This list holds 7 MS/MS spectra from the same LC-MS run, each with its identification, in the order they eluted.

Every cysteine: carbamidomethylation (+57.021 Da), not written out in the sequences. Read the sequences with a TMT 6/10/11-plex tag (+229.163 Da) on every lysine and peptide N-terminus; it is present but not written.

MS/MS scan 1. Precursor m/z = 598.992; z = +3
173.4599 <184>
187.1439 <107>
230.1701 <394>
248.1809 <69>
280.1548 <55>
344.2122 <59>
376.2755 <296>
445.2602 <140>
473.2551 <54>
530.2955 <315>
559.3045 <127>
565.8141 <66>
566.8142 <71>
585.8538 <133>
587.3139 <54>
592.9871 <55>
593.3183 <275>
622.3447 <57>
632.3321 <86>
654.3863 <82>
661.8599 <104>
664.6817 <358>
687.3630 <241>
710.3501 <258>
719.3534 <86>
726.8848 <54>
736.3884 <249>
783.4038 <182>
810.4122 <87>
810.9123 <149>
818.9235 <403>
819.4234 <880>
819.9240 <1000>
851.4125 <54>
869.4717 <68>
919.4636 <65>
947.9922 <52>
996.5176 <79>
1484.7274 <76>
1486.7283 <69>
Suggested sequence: NENKDNMDK
Probability correct: 0.99
Runners-up: none
Formula: C66[13C]12H130N17[15N]3O25S
Calculated monoisotopic mass: 1793.9550 Da
Bond coverage: 6 of 8
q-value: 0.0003
Ions assigned:
173.4599 <184> none
187.1439 <107> none
230.1701 <394> cleaved tag
248.1809 <69> none
280.1548 <55> none
344.2122 <59> b1
376.2755 <296> y1
445.2602 <140> a2
473.2551 <54> b2
530.2955 <315> b5(2+)
559.3045 <127> a3
565.8141 <66> none
566.8142 <71> none
585.8538 <133> none
587.3139 <54> b6(2+)
592.9871 <55> prec-H2O(3+)
593.3183 <275> prec-NH3(3+)
622.3447 <57> y3
632.3321 <86> none
654.3863 <82> none
661.8599 <104> y7(2+)
664.6817 <358> none
687.3630 <241> none
710.3501 <258> b8(2+)
719.3534 <86> y4-NH3
726.8848 <54> none
736.3884 <249> y4
783.4038 <182> none
810.4122 <87> none
810.9123 <149> none
818.9235 <403> none
819.4234 <880> none
819.9240 <1000> none
851.4125 <54> y5
869.4717 <68> none
919.4636 <65> none
947.9922 <52> none
996.5176 <79> none
1484.7274 <76> none
1486.7283 <69> none

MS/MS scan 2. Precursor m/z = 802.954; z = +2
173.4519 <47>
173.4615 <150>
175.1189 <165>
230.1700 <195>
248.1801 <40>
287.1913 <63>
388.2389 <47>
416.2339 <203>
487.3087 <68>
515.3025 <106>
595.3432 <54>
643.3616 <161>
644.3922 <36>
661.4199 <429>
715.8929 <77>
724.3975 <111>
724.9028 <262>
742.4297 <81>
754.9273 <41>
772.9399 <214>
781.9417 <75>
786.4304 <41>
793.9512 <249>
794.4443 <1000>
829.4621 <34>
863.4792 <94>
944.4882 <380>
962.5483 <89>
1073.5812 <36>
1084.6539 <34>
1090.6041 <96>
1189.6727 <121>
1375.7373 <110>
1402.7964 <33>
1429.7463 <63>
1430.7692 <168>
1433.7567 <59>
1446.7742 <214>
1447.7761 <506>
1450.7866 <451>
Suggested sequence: GEVQVSDKER
Probability correct: 0.99
Runners-up: none
Formula: C62[13C]8H119N17[15N]2O23
Calculated monoisotopic mass: 1603.8935 Da
Bond coverage: 8 of 9
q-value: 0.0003
Ions assigned:
173.4519 <47> none
173.4615 <150> none
175.1189 <165> y1
230.1700 <195> cleaved tag
248.1801 <40> none
287.1913 <63> b1
388.2389 <47> a2
416.2339 <203> b2
487.3087 <68> a3
515.3025 <106> b3
595.3432 <54> y8(2+)
643.3616 <161> b4
644.3922 <36> y3-NH3
661.4199 <429> y3
715.8929 <77> b9(2+)
724.3975 <111> none
724.9028 <262> none
742.4297 <81> b5
754.9273 <41> none
772.9399 <214> none
781.9417 <75> none
786.4304 <41> none
793.9512 <249> prec-H2O(2+)
794.4443 <1000> prec-NH3(2+)
829.4621 <34> b6
863.4792 <94> y5
944.4882 <380> b7
962.5483 <89> y6
1073.5812 <36> y7-NH3
1084.6539 <34> none
1090.6041 <96> y7
1189.6727 <121> y8
1375.7373 <110> none
1402.7964 <33> none
1429.7463 <63> none
1430.7692 <168> none
1433.7567 <59> none
1446.7742 <214> none
1447.7761 <506> none
1450.7866 <451> none

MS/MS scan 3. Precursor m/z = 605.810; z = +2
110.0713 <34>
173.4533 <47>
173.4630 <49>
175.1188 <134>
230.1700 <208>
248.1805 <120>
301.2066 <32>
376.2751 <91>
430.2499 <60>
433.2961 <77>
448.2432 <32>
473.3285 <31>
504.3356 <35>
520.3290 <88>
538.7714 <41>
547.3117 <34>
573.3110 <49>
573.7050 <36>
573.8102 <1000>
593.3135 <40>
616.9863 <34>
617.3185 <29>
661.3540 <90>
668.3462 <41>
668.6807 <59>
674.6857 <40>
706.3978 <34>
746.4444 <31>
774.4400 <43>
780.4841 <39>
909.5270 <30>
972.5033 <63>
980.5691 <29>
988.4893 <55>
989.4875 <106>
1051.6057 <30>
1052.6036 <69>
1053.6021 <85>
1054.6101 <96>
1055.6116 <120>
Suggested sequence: SMVNLM[+15.9949]DR
Probability correct: 0.90
Runners-up: none
Formula: C46[13C]4H88N13[15N]O16S2
Calculated monoisotopic mass: 1209.6049 Da
Bond coverage: 5 of 7
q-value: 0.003
Ions assigned:
110.0713 <34> none
173.4533 <47> none
173.4630 <49> none
175.1188 <134> y1
230.1700 <208> cleaved tag
248.1805 <120> none
301.2066 <32> none
376.2751 <91> none
430.2499 <60> none
433.2961 <77> none
448.2432 <32> b2
473.3285 <31> none
504.3356 <35> none
520.3290 <88> none
538.7714 <41> none
547.3117 <34> b3
573.3110 <49> none
573.7050 <36> none
573.8102 <1000> prec-CH4SO(2+)
593.3135 <40> none
616.9863 <34> none
617.3185 <29> none
661.3540 <90> b4
668.3462 <41> none
668.6807 <59> none
674.6857 <40> none
706.3978 <34> none
746.4444 <31> a5
774.4400 <43> b5
780.4841 <39> none
909.5270 <30> none
972.5033 <63> b7-CH4SO
980.5691 <29> none
988.4893 <55> none
989.4875 <106> none
1051.6057 <30> none
1052.6036 <69> none
1053.6021 <85> none
1054.6101 <96> none
1055.6116 <120> none

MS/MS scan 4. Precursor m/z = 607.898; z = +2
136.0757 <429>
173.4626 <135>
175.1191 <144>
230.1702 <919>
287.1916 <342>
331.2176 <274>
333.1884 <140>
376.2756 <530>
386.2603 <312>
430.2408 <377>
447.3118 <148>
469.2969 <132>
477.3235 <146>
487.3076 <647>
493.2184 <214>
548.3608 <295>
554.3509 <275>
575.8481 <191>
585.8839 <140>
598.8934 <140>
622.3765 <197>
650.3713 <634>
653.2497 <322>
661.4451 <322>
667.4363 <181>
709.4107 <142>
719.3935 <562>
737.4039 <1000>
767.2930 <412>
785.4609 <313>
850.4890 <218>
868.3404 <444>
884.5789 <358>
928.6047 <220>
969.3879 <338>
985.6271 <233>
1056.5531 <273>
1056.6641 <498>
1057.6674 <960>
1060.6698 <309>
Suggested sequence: GPAVLATK
Probability correct: 0.99
Runners-up: none
Formula: C50[13C]8H101N11[15N]2O14
Calculated monoisotopic mass: 1213.7800 Da
Bond coverage: 5 of 7
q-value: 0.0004
Ions assigned:
136.0757 <429> none
173.4626 <135> none
175.1191 <144> none
230.1702 <919> cleaved tag
287.1916 <342> b1
331.2176 <274> none
333.1884 <140> none
376.2756 <530> y1
386.2603 <312> none
430.2408 <377> none
447.3118 <148> none
469.2969 <132> none
477.3235 <146> y2
487.3076 <647> none
493.2184 <214> none
548.3608 <295> y3
554.3509 <275> b4
575.8481 <191> none
585.8839 <140> none
598.8934 <140> prec-H2O(2+)
622.3765 <197> none
650.3713 <634> none
653.2497 <322> none
661.4451 <322> y4
667.4363 <181> b5
709.4107 <142> none
719.3935 <562> none
737.4039 <1000> none
767.2930 <412> none
785.4609 <313> none
850.4890 <218> none
868.3404 <444> none
884.5789 <358> none
928.6047 <220> y7
969.3879 <338> none
985.6271 <233> none
1056.5531 <273> none
1056.6641 <498> none
1057.6674 <960> none
1060.6698 <309> none
Probable co-eluting peptide: GVTYSLTTNCCTGR, 3+, precursor 606.96. Ions: y1 (175.1191) | y3 (333.1884) | b2 (386.2603) | b3 (487.3076) | y4 (493.2184) | b4 (650.3713) | y5 (653.2497) | b5 (737.4039) | y6 (767.2930) | b6 (850.4890) | y7 (868.3404) | y8 (969.3879)

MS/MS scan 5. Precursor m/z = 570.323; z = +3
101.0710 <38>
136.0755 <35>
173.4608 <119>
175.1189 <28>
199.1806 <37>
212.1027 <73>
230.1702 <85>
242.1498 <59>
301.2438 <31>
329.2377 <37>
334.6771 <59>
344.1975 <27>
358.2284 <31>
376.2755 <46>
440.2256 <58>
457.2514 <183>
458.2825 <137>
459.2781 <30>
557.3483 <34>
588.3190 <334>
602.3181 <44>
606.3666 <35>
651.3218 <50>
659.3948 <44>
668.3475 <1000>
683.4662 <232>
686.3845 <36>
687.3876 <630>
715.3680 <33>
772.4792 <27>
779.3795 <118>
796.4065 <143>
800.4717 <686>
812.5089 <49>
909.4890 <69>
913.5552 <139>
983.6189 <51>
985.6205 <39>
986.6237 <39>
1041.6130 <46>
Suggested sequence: QTEVLLQPNPNAR
Probability correct: 0.99
Runners-up: none
Formula: C71[13C]4H126N21[15N]O23
Calculated monoisotopic mass: 1707.9471 Da
Bond coverage: 9 of 12
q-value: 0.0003
Ions assigned:
101.0710 <38> imm(Q)
136.0755 <35> none
173.4608 <119> none
175.1189 <28> y1
199.1806 <37> none
212.1027 <73> internal PN
230.1702 <85> cleaved tag
242.1498 <59> internal LQ
301.2438 <31> none
329.2377 <37> none
334.6771 <59> y6(2+)
344.1975 <27> none
358.2284 <31> b1
376.2755 <46> none
440.2256 <58> y4-NH3
457.2514 <183> y4
458.2825 <137> none
459.2781 <30> b2
557.3483 <34> none
588.3190 <334> b3
602.3181 <44> none
606.3666 <35> none
651.3218 <50> y6-NH3
659.3948 <44> a4
668.3475 <1000> y6
683.4662 <232> none
686.3845 <36> none
687.3876 <630> b4
715.3680 <33> none
772.4792 <27> a5
779.3795 <118> y7-NH3
796.4065 <143> y7
800.4717 <686> b5
812.5089 <49> none
909.4890 <69> y8
913.5552 <139> b6
983.6189 <51> none
985.6205 <39> none
986.6237 <39> none
1041.6130 <46> b7

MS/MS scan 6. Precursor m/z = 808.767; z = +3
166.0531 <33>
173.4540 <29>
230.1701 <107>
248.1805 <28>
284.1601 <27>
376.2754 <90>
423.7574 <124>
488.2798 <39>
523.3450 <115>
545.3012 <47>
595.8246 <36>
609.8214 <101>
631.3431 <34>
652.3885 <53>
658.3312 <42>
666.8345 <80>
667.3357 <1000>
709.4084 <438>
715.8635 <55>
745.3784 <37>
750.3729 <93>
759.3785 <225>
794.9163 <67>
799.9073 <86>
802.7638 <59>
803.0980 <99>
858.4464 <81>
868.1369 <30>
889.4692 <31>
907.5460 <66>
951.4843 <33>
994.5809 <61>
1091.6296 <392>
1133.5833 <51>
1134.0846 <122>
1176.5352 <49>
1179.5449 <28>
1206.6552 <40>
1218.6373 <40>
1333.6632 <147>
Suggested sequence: GKSDENEDPSVVGEFK
Probability correct: 0.99
Runners-up: none
Formula: C97[13C]12H173N22[15N]3O36
Calculated monoisotopic mass: 2423.2789 Da
Bond coverage: 11 of 15
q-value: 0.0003
Ions assigned:
166.0531 <33> none
173.4540 <29> none
230.1701 <107> cleaved tag
248.1805 <28> none
284.1601 <27> internal PSV
376.2754 <90> y1
423.7574 <124> b4(2+)
488.2798 <39> b5(2+)
523.3450 <115> y2
545.3012 <47> b6(2+)
595.8246 <36> none
609.8214 <101> b7(2+)
631.3431 <34> none
652.3885 <53> y3
658.3312 <42> b8-H2O(2+)
666.8345 <80> none
667.3357 <1000> b8(2+)
709.4084 <438> y4
715.8635 <55> b9(2+)
745.3784 <37> none
750.3729 <93> b10-H2O(2+)
759.3785 <225> b10(2+)
794.9163 <67> none
799.9073 <86> b11-H2O(2+)
802.7638 <59> prec-H2O(3+)
803.0980 <99> prec-NH3(3+)
858.4464 <81> b12(2+)
868.1369 <30> none
889.4692 <31> none
907.5460 <66> y6
951.4843 <33> b14(2+)
994.5809 <61> y7
1091.6296 <392> y8
1133.5833 <51> none
1134.0846 <122> none
1176.5352 <49> none
1179.5449 <28> none
1206.6552 <40> y9
1218.6373 <40> b7
1333.6632 <147> b8

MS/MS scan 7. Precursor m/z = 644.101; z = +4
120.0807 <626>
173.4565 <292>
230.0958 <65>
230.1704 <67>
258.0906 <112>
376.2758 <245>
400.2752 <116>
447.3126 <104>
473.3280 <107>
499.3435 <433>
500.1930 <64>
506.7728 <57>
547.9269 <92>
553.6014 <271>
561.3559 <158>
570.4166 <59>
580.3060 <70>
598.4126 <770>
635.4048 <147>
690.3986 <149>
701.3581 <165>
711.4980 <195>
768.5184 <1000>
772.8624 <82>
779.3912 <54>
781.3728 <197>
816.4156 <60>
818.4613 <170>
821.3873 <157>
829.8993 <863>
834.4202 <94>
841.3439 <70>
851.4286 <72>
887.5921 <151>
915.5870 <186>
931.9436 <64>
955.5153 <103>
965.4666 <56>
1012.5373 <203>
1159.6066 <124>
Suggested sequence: GLVVLGFPCNQFGHQENAK
Probability correct: 0.99
Runners-up: none
Formula: C110[13C]8H183N29[15N]2O31S
Calculated monoisotopic mass: 2572.3626 Da
Bond coverage: 16 of 18
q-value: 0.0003
Ions assigned:
120.0807 <626> imm(F)
173.4565 <292> none
230.0958 <65> internal PC-CO
230.1704 <67> cleaved tag
258.0906 <112> internal PC
376.2758 <245> y1
400.2752 <116> b2
447.3126 <104> y2
473.3280 <107> none
499.3435 <433> b3
500.1930 <64> internal PCNQ
506.7728 <57> y7(2+)
547.9269 <92> none
553.6014 <271> y12(3+)
561.3559 <158> y3
570.4166 <59> a4
580.3060 <70> y8(2+)
598.4126 <770> b4
635.4048 <147> none
690.3986 <149> y4
701.3581 <165> y10(2+)
711.4980 <195> b5
768.5184 <1000> b6
772.8624 <82> y11-NH3(2+)
779.3912 <54> none
781.3728 <197> y11(2+)
816.4156 <60> none
818.4613 <170> y5
821.3873 <157> y12-NH3(2+)
829.8993 <863> y12(2+)
834.4202 <94> none
841.3439 <70> none
851.4286 <72> none
887.5921 <151> a7
915.5870 <186> b7
931.9436 <64> y14(2+)
955.5153 <103> y6
965.4666 <56> none
1012.5373 <203> y7
1159.6066 <124> y8

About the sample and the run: Sample: Homo sapiens. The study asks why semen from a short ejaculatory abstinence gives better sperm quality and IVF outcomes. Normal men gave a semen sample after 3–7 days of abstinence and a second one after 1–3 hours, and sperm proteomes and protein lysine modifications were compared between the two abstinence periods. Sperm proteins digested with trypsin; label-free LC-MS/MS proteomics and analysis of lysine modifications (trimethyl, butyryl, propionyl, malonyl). The sample: material: sperm from semen; clinical group: normal. Digest: trypsin. The instrument was Orbitrap Fusion, and the fragmentation method was HCD.